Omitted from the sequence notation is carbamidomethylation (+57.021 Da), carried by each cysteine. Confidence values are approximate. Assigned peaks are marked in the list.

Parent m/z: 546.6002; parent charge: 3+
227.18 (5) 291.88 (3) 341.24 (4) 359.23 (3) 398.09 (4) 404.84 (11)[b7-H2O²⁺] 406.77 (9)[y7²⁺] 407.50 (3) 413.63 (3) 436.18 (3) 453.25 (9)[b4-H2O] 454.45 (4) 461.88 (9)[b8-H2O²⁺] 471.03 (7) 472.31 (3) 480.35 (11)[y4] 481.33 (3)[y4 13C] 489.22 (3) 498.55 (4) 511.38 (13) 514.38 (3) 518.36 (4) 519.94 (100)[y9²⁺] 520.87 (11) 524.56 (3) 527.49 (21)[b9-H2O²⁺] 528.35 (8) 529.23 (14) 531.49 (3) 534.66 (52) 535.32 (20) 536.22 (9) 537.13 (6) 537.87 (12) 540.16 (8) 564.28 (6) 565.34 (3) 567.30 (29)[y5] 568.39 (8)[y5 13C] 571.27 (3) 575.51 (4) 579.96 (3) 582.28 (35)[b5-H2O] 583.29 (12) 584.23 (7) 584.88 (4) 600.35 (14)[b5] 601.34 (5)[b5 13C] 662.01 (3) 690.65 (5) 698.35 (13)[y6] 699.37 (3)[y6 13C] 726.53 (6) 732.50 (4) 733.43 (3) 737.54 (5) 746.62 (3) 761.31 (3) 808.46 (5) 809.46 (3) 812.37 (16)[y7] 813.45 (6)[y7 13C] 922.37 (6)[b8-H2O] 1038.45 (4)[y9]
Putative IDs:
1) EKNVEPENMSGYIK	99%
Modified residues: none
Molecular formula: C70H112N18O25S
Calculated monoisotopic mass: 1636.7767 Da
Mass error: +1.3 ppm
Explained intensity: 51%
Backbone bonds with an ion: 5 of 13
Precursor neutral mass: 1636.779 Da
Residues whose order the peaks leave open: E1-E5, P6-E7, G11-K14

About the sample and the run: Conditions of this sample: run type: standard; material: synthetic tryptic peptide pool. Precursors were fragmented using CID; instrument: Orbitrap Fusion ETD. The fragment scans are low resolution (about ±0.5 m/z). These are synthetic peptides, not a digest.